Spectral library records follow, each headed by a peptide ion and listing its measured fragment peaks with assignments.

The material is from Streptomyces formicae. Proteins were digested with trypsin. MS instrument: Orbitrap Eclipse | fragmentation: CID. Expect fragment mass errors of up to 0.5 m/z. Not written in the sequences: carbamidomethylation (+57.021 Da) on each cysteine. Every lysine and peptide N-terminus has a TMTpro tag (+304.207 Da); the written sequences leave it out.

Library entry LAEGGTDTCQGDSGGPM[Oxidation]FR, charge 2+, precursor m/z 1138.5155
* 418.3 (2) b1
* 489.3 (2) b2
* 618.3 (3) b3
* 703.4 (6)
* 767.4 (8) y7
* 879.4 (2)
* 948.5 (7) b7
* 1049.5 (4) b8
* 1097.5 (4)
* 1098.0 (4)
* 1106.6 (100)
* 1120.6 (2)
* 1264.5 (3)
* 1328.5 (7) y12
* 1337.6 (1) b10
* 1509.6 (15) b12
* 1510.7 (2) b12 isotope
* 1594.6 (2)
* 1596.6 (2) b13
* 1658.6 (4) y16
* 1710.7 (1) b15
* 1787.6 (1) y17
* 1794.7 (2)
* 1858.7 (3) y18
Probability correct: 0.99

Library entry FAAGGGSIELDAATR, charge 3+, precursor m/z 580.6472
* 175.1 (4) y1
* 276.1 (28) y2
* 277.2 (8)
* 305.2 (3)
* 329.2 (4) y3-H2O
* 347.2 (20) y3
* 348.2 (6)
* 354.8 (2)
* 355.3 (3)
* 357.1 (5)
* 358.2 (3)
* 383.3 (7)
* 384.3 (3)
* 388.2 (4) y7++
* 413.2 (9)
* 417.7 (8)
* 418.2 (36) y4
* 419.2 (7) y4 isotope
* 426.7 (14) b7++
* 427.2 (21)
* 444.7 (18) y8++
* 445.2 (12)
* 451.3 (16)
* 452.2 (12)
* 460.3 (13)
* 460.9 (13)
* 469.1 (4)
* 474.2 (89) b8-H2O++
* 474.8 (100)
* 479.7 (4)
* 482.5 (4)
* 483.3 (43) b8++
* 483.8 (22)
* 488.3 (9) y9++
* 528.2 (13)
* 533.3 (45) y5
* 534.3 (19) y5 isotope
* 538.7 (9)
* 539.2 (22)
* 545.5 (9) y11++
* 546.2 (18)
* 547.8 (64) b9++
* 548.3 (51)
* 548.9 (16)
* 553.4 (12)
* 554.3 (9)
* 560.1 (9)
* 560.4 (12)
* 563.3 (10)
* 565.3 (8)
* 569.0 (75)
* 571.7 (12)
* 572.2 (10)
* 594.3 (10) b3
* 604.3 (20) b10++
* 605.0 (38)
* 628.4 (4) y6-H2O
* 646.4 (44) y6
* 647.4 (28)
* 648.3 (3)
* 651.4 (3) b4
* 652.3 (3)
* 653.0 (6)
* 661.7 (10)
* 662.4 (11)
* 663.0 (3)
* 689.1 (4)
* 697.3 (22)
* 697.8 (22) b12++
* 698.4 (13)
* 708.5 (4) b5
* 710.4 (4)
* 724.2 (4)
* 732.8 (20) b13++
* 733.4 (54)
* 733.9 (16)
* 757.4 (8)
* 758.5 (8)
* 765.4 (8) b6
* 766.4 (5) b6 isotope
* 775.0 (4)
* 775.4 (77) y7
* 776.4 (61)
* 777.4 (9)
* 783.4 (8) b14++
* 784.0 (21)
* 784.4 (12)
* 793.4 (4)
* 797.6 (4)
* 798.5 (8)
* 834.4 (20) b7-H2O
* 835.4 (7) b7-H2O isotope
* 852.4 (20) b7
* 853.5 (14) b7 isotope
* 854.4 (3)
* 869.6 (3)
* 888.5 (12) y8
* 889.5 (5) y8 isotope
* 965.6 (5) b8
* 966.6 (7)
Probability correct: 0.99

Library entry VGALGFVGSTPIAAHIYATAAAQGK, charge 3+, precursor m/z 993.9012
* 451.3 (16) y1
* 508.4 (41) y2
* 619.4 (8) y3-NH3
* 636.4 (27) y3
* 645.5 (13) b4
* 702.4 (8) b5 or b12++
* 707.4 (63) y4
* 717.8 (9)
* 738.1 (7) b13++
* 778.4 (54) y5
* 779.5 (8) y5 isotope
* 828.0 (22)
* 828.5 (14)
* 842.0 (65) b15++
* 842.5 (36)
* 849.6 (53) y6 or b6
* 850.5 (12)
* 885.1 (7) y15-H2O++
* 894.1 (15) y15++
* 898.5 (82) b16++
* 899.1 (72)
* 905.6 (8)
* 928.5 (9)
* 932.2 (9)
* 932.6 (9)
* 941.5 (9)
* 948.7 (23) b7
* 949.5 (13) b7 isotope
* 950.5 (44) y7
* 951.3 (12) y7 isotope
* 951.7 (8)
* 958.0 (9)
* 959.1 (16)
* 962.1 (14)
* 962.7 (10)
* 966.4 (8)
* 967.3 (11)
* 976.1 (18)
* 976.4 (15)
* 980.1 (52) b17++
* 980.7 (17)
* 1005.6 (7) b8
* 1006.2 (10)
* 1015.5 (32) b18++
* 1016.1 (20)
* 1016.5 (11)
* 1017.1 (7)
* 1021.6 (34) y8
* 1022.4 (7)
* 1044.0 (8)
* 1057.1 (27) b19-H2O++ or y19-H2O++
* 1057.6 (30)
* 1066.1 (34) y19++ or b19++
* 1066.6 (12)
* 1080.0 (7)
* 1092.7 (48) b9
* 1093.2 (24)
* 1101.7 (28) b20++
* 1102.1 (13)
* 1128.4 (6)
* 1137.1 (81) b21++
* 1137.6 (60)
* 1163.6 (7) b22-H2O++
* 1164.2 (10)
* 1166.7 (11) y9-H2O
* 1168.1 (12)
* 1168.6 (16) y21++
* 1172.6 (42) b22++
* 1173.1 (29)
* 1173.7 (7)
* 1175.6 (17) b10-H2O
* 1181.2 (7)
* 1184.7 (100) y9
* 1185.7 (28) y9 isotope
* 1193.7 (27) b10
* 1224.6 (8) y22++
* 1236.7 (57) b23++
* 1237.1 (45)
* 1265.3 (13) b24++
* 1265.7 (14)
* 1279.6 (10)
* 1288.6 (16) y24++
* 1289.2 (15)
* 1297.8 (34) y10
* 1298.9 (9) y10 isotope
* 1375.7 (7)
* 1403.9 (21) b12
* 1405.0 (7) b12 isotope
* 1409.7 (13)
* 1410.3 (14)
* 1410.8 (9)
* 1412.3 (19)
* 1412.8 (39)
* 1413.3 (33)
* 1413.7 (15)
* 1434.8 (14) y11
* 1474.8 (12) b13
* 1545.9 (25) b14
* 1546.9 (14) b14 isotope
* 1787.0 (9) y15
Probability correct: 0.99